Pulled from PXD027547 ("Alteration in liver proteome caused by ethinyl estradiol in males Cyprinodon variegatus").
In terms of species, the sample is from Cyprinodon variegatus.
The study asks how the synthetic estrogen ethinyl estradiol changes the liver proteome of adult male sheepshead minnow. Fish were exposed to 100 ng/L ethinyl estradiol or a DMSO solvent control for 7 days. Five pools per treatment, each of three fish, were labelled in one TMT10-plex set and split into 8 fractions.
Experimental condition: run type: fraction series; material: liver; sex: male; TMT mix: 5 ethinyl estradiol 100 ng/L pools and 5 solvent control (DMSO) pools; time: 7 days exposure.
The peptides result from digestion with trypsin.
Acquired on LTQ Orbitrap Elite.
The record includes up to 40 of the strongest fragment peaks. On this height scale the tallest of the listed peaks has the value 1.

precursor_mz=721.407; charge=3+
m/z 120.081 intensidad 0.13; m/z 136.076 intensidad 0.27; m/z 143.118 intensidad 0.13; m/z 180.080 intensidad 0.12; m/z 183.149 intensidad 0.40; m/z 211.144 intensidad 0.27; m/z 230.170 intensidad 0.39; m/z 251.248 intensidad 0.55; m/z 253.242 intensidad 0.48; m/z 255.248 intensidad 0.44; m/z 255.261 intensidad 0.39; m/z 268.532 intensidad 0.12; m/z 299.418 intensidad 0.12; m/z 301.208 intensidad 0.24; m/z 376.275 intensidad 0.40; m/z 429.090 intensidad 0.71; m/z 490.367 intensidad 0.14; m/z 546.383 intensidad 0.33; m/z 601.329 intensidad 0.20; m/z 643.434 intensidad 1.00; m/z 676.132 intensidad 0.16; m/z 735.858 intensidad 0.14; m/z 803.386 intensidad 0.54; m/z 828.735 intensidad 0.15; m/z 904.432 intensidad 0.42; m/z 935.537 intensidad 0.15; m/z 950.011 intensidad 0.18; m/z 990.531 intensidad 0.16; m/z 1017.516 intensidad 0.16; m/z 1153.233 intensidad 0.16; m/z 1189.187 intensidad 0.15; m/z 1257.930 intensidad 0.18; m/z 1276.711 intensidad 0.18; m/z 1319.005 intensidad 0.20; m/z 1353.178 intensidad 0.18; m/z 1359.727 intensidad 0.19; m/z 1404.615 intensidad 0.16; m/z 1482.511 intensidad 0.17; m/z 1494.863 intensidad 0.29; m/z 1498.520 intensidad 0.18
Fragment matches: y1 = 376.275, y3 = 546.383, y4 = 643.434, y6 = 935.537, b1 = 301.208, b3 = 601.329, b5 = 803.386, b6 = 904.432, b7 = 1017.516, imm. Y = 136.076, intact tag = 230.170
Best candidate: [TMT6plex]-AWNSDTLPIYEPGLK[TMT6plex]
Conf.: 0.90
Mods: a TMT 6/10/11-plex tag on the N-terminus and a TMT 6/10/11-plex tag on K15; Explained intensity: 37%; Backbone bonds with an ion: 9 of 14; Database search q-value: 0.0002; Measured neutral mass: 2161.199 Da; Residues whose order the peaks leave open: W2-N3, S4-D5, P8-I9, Y10-E11, G13-L14